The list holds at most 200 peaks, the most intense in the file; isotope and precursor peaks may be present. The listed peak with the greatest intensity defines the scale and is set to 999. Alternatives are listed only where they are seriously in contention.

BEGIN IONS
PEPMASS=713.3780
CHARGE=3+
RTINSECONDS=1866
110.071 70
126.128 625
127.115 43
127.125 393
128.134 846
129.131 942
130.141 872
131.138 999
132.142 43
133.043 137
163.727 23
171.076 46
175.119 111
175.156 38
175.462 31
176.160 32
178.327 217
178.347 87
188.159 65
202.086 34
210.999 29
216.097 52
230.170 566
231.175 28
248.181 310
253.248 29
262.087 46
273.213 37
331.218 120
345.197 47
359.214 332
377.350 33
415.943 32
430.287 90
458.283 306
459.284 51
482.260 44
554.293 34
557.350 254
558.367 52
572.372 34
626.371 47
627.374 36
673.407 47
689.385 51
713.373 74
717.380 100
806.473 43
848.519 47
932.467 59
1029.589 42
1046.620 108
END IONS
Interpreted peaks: y1 175.119, y6 848.519, y8 1046.620, b1 359.214, b2 458.283, b3 557.350, b4 717.380, b6 932.467, y3-NH3 572.372, y8-NH3 1029.589, a1 331.218, a2 430.287, a4 689.385, prec^3 713.373, int TN 216.097, int C[Carbamidomethyl]T 262.087, Imm-C(cam) 133.043, whole tag 230.170, reporter ion 126.128, reporter ion 127.125, reporter ion 128.134, reporter ion 129.131, reporter ion 130.141, reporter ion 131.138, reporter ion 13C 132.142, whole tag 13C 231.175, b2 13C 459.284
Assignment: [TMT6plex]-EVVC[Carbamidomethyl]TNC[Carbamidomethyl]PTGTTGK[TMT6plex]R
Confidence: almost certain
Molecular formula: C82[13C]8H154N24[15N]2O29S2 | Mass error: +4.5 ppm | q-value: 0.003 | Protein match: Laminin subunit gamma-1 (LAMC1, P11047) | Protein positions: 789-803 | Precursor neutral mass: 2137.112 Da | Order taken from the database: T5-N6, P8-T9, G10-K14

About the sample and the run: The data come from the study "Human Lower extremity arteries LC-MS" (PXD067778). The sample derives from Homo sapiens. The sample: material: lower extremity artery. Protein digestion was performed with trypsin. The peptide ions were fragmented by HCD; the mass spectrometer was TripleTOF 5600.